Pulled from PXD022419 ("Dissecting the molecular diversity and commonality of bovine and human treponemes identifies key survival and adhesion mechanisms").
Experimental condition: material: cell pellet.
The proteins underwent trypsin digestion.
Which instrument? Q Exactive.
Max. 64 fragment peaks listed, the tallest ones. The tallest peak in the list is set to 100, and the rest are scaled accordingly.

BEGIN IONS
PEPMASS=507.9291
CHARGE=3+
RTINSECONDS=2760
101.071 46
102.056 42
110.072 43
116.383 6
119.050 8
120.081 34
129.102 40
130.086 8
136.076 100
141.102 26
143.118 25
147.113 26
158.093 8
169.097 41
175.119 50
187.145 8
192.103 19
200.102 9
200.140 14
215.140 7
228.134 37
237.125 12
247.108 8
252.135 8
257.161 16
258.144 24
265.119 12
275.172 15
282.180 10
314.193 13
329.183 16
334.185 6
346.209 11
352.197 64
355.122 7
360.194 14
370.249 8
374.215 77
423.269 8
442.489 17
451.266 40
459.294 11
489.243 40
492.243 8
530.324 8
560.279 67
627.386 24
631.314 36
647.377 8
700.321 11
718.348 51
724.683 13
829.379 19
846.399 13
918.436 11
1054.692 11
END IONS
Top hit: YTLNLAQSAADQAR
How sure: 99%
Calculated monoisotopic mass: 1520.7583 Da
Precursor mass error: +4.7 ppm
Intensity explained: 44%
Backbone bonds with an ion: 9 of 13
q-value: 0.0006
Neutral mass: 1520.765 Da
Assigned peaks:
136.076: imm Y
374.215: y(3)
560.279: y(5)
718.348: y(7)
175.119: y(1)
101.071: imm Q
489.243: y(4)
631.314: y(6)
829.379: y(8)-17
329.183: int. TLN
360.194: b(3)-18
846.399: y(8)
237.125: a(2)
265.119: b(2)
247.108: b(2)-18
158.093: y(1)-17
492.243: b(4)
Looks chimeric with: TLHVLTVEPALAQK (3+, m/z 507.30): y(1) 147.113, b(2) 215.140, y(2) 275.172, y(3) 346.209, b(3) 352.197, b(4) 451.266, y(4) 459.294, y(6) 627.386